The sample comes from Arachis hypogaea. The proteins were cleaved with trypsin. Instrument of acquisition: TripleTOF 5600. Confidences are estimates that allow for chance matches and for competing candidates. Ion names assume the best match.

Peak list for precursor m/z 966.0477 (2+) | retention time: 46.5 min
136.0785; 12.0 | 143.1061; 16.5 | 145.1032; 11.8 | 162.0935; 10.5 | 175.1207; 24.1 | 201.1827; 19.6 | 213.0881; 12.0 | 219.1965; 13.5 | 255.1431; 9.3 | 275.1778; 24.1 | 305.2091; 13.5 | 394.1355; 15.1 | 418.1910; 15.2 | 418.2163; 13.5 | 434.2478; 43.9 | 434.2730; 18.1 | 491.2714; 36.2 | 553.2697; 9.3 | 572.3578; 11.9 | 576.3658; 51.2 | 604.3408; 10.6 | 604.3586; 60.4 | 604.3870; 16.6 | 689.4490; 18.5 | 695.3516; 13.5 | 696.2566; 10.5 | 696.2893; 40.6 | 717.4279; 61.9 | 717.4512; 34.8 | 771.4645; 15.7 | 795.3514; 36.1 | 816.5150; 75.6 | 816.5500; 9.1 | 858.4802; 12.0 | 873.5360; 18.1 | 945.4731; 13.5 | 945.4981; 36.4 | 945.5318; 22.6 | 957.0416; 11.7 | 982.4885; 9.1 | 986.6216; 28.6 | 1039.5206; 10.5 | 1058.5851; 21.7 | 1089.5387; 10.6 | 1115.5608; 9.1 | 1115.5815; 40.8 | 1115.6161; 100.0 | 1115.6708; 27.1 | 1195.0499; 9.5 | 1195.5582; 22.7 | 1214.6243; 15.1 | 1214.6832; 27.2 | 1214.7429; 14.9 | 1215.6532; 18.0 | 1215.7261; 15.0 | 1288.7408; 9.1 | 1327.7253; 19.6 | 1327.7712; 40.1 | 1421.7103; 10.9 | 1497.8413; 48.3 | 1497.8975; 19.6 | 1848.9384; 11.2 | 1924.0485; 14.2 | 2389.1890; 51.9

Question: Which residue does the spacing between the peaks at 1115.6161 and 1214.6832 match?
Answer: Taking the difference yields 99.0671, in agreement with valine (V), residue mass 99.0684.

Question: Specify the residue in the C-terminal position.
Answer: Arginine (R)

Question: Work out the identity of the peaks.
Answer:
  175.12 y1 +R
  572.36 y6
  858.48 y10
  945.50 y11 +S
  1058.59 y12 +I
  1115.62 y13 +G
  1214.68 y14 +V
  1327.77 y15 +L
  1497.90 y17 +GL
  434.25 b1 +[+304.2054]-E
  491.27 b2 +G
  604.36 b3 +L
  717.45 b4 +L
  816.52 b5 +V
  873.54 b6 +G
  986.62 b7 +I
  1288.74 b11
  576.37 a3
  689.45 a4
  957.04 precursor-H2O 2+

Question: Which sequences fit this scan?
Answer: [+304.2054]-EGLLVGISSGAAAAAAIR (99%)

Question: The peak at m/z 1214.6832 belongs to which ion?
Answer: For m/z 1214.6832, the assignment is y14: the last 14 residues (VGISSGAAAAAAIR), charge 1+.

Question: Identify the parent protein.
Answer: Cysteine synthase (Ahy_A03g011429, A0A445DQT8), residues 348 to 365 (other genes whose proteins hold it: 2).